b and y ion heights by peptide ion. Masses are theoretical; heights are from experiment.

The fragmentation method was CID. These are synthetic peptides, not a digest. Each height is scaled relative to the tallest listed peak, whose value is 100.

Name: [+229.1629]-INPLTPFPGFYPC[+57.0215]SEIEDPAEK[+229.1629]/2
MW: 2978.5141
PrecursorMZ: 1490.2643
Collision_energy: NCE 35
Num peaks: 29
457.297 8 b2
505.318 5 y2
554.350 4 b3
576.355 2 y3
667.434 17 b4
673.408 100 y4
768.482 42 b5
788.435 8 y5
917.478 4 y6
984.467 15 y15^2
1012.603 24 b7
1030.562 6 y7
1106.527 5 y17^2
1157.051 2 y18^2
1159.604 1 y8
1166.677 2 b9
1246.636 3 y9
1262.119 4 y20^2
1313.745 11 b10
1319.141 2 y21^2
1406.667 2 y10
1476.809 8 b11
1503.720 16 y11
1666.783 9 y12
1733.892 1 b13
1813.852 3 y13
1870.873 3 y14
1949.967 5 b15
1967.926 26 y15

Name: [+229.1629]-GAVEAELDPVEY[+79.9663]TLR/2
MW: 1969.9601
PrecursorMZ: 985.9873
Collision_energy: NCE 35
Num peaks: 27
358.229 4 b2
457.297 10 b3
479.226 1 y7^2
586.340 12 b4
593.281 4 y9^2
632.280 5 y4
657.377 8 b5
693.321 1 y11^2
757.842 22 y12^2
761.323 5 y5
786.419 22 b6
807.377 4 y13^2
860.391 6 y6
899.504 20 b7
957.444 100 y7
1014.531 84 b8
1072.471 8 y8
1111.583 1 b9
1185.555 13 y9
1210.652 5 b10
1314.598 2 y10
1339.694 5 b11
1385.635 8 y11
1514.677 12 y12
1613.746 3 y13
1684.783 1 y14
1796.856 3 b14

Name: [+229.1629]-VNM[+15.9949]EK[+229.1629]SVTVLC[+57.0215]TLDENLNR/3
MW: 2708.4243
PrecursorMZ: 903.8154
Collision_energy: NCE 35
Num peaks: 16
516.289 20 y4
645.331 100 y5
682.386 40 b8^2
731.921 40 b9^2
760.358 40 y6
788.463 60 b10^2
868.478 60 b11^2
873.442 60 y7
974.490 40 y8
975.544 20 b13^2
996.043 40 y15^2
1033.057 100 b14^2
1134.521 60 y9
1191.104 20 y18^2
1247.605 60 y10
1447.721 20 y12

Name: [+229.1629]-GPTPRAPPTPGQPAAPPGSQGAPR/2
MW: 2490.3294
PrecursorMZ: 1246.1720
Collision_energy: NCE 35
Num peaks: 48
384.244 1 b2
400.230 1 y4
485.292 6 b3
528.289 2 y5
582.345 1 b4
615.321 2 y6
672.342 6 y7
693.888 6 b12^2
694.357 3 y15^2
738.446 17 b5
742.415 1 b13^2
769.395 2 y8
777.933 2 b14^2
793.408 3 y17^2
809.483 20 b6
813.452 3 b15^2
841.934 4 y18^2
861.978 3 b16^2
866.448 48 y9
877.453 2 y19^2
906.536 1 b7
937.485 17 y10
939.015 3 b18^2
955.503 1 y20^2
982.531 7 b19^2
1003.589 11 b8
1046.561 4 b20^2
1075.071 4 b21^2
1103.080 12 y23^2
1104.636 18 b9
1105.575 36 y12
1110.590 28 b22^2
1159.116 21 b23^2
1201.689 9 b10
1233.633 1 y13
1258.711 4 b11
1290.655 3 y14
1386.769 30 b12
1387.708 51 y15
1488.755 2 y16
1554.859 18 b14
1585.808 6 y17
1625.896 80 b15
1682.861 100 y18
1722.949 6 b16
1753.898 35 y19
1820.002 3 b17
1964.055 1 b19

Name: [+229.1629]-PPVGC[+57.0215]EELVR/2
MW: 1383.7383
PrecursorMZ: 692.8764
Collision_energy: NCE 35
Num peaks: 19
274.187 2 y2
327.223 2 b1
387.271 38 y3
424.276 3 b2
481.242 2 y8^2
516.314 57 y4
523.344 42 b3
529.769 4 y9^2
580.366 16 b4
645.357 7 y5
740.396 24 b5
805.387 7 y6
862.409 36 y7
869.439 67 b6
961.477 23 y8
998.481 98 b7
1058.530 100 y9
1111.566 53 b8
1210.634 62 b9

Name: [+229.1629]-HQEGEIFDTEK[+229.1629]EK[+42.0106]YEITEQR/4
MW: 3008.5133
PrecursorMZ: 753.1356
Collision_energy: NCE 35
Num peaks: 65
248.147 5 b2^2
303.178 12 y2
312.669 8 b3^2
323.680 2 y5^2
341.180 6 b4^2
367.229 6 b1
388.201 1 y6^2
405.701 54 b5^2
413.207 1 y9^3
432.220 13 y3
462.243 54 b6^2
469.733 10 y7^2
495.288 5 b2
532.293 1 y10^3
533.268 37 y4
535.777 12 b7^2
554.785 3 y8^2
575.307 6 y11^3
591.646 34 b11^3
593.291 34 b8^2
608.990 5 y12^3
619.307 10 y9^2
624.330 10 b3
634.660 28 b12^3
643.814 22 b9^2
646.352 30 y5
647.332 11 y13^3
681.352 6 b4
691.362 100 b13^3
696.355 9 y14^3
708.336 35 b10^2
734.049 25 y15^3
745.716 6 b14^3
775.394 40 y6
777.064 6 y16^3
788.730 79 b15^3
796.071 3 y17^3
797.936 26 y10^2
810.394 19 b5
826.425 19 b16^3
839.085 4 y18^3
860.107 29 b17^3
862.457 18 y11^2
881.771 3 y19^3
886.965 26 b11^2
903.122 5 b18^3
912.981 37 y12^2
923.478 16 b6
938.458 39 y7
945.808 8 b19^3
951.486 32 b12^2
970.494 51 y13^2
1036.539 25 b13^2
1044.028 69 y14^2
1070.547 5 b7
1100.570 14 y15^2
1108.563 9 y8
1118.070 13 b14^2
1165.092 2 y16^2
1182.592 12 b15^2
1185.574 5 b8
1193.602 5 y17^2
1237.606 7 y9
1239.134 4 b16^2
1258.124 1 y18^2

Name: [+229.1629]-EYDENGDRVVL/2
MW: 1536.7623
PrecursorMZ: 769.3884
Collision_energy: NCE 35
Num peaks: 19
231.170 1 y2
359.213 2 b1
486.340 44 y4
508.754 1 y9^2
522.276 16 b2
590.286 6 y10^2
601.367 3 y5
604.773 31 b8^2
637.303 100 b3
654.307 25 b9^2
658.388 4 y6
703.841 64 b10^2
772.431 4 y7
880.389 9 b5
901.474 58 y8
937.410 4 b6
1016.501 13 y9
1052.437 49 b7
1179.564 1 y10

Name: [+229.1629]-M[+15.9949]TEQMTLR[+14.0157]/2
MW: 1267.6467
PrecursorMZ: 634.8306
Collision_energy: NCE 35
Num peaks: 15
189.135 20 y1
302.219 8 y2
377.206 16 b1
396.208 2 y6^2
403.266 6 y3
478.253 9 b2
534.307 8 y4
607.296 100 b3
662.365 67 y5
735.354 19 b4
791.408 49 y6
866.395 26 b5
892.456 65 y7
967.443 27 b6
1080.527 58 b7

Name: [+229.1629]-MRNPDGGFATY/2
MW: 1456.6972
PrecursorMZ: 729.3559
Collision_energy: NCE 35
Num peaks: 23
283.129 7 y2
361.211 4 b1
422.221 79 b5^2
450.732 3 b6^2
479.242 8 b7^2
501.234 4 y4
517.312 7 b2
549.254 1 y10^2
552.777 29 b8^2
558.256 2 y5
588.295 46 b9^2
615.277 8 y6
631.355 13 b3
638.819 100 b10^2
827.357 10 y8
843.434 38 b5
900.456 3 b6
941.400 6 y9
957.477 5 b7
1097.501 5 y10
1104.546 11 b8
1175.583 15 b9
1276.631 2 b10

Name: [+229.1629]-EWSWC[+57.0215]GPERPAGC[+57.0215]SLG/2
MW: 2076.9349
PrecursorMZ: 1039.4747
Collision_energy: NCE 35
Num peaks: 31
359.213 38 b1
522.251 2 y10^2
545.292 31 b2
564.245 2 y6
632.324 38 b3
661.297 23 y7
709.330 24 b9^2
723.816 4 y13^2
757.856 5 b10^2
767.332 3 y14^2
793.375 28 b11^2
817.398 98 y8
818.403 60 b4
821.885 11 b12^2
860.372 8 y15^2
901.901 18 b13^2
945.417 70 b14^2
946.441 14 y9
978.434 68 b5
1001.959 86 b15^2
1043.494 6 y10
1100.515 68 y11
1132.508 4 b7
1260.546 58 y12
1261.551 100 b8
1417.652 30 b9
1446.625 31 y13
1533.657 43 y14
1585.742 5 b11
1642.763 2 b12
1719.737 36 y15

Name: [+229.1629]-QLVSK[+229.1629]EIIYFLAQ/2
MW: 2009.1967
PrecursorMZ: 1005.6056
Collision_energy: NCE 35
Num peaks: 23
358.229 2 b1
471.313 5 b2
570.381 6 b3
572.361 12 b6^2
628.903 13 b7^2
657.413 4 b4
677.403 1 y9^2
720.919 2 y10^2
754.413 1 y6
770.453 5 y11^2
826.995 10 y12^2
840.510 100 b10^2
867.497 4 y7
897.052 2 b11^2
932.571 3 b12^2
996.540 5 y8
1143.714 5 b6
1256.798 8 b7
1353.798 2 y9
1440.830 4 y10
1539.898 2 y11
1652.982 1 y12
1680.014 2 b10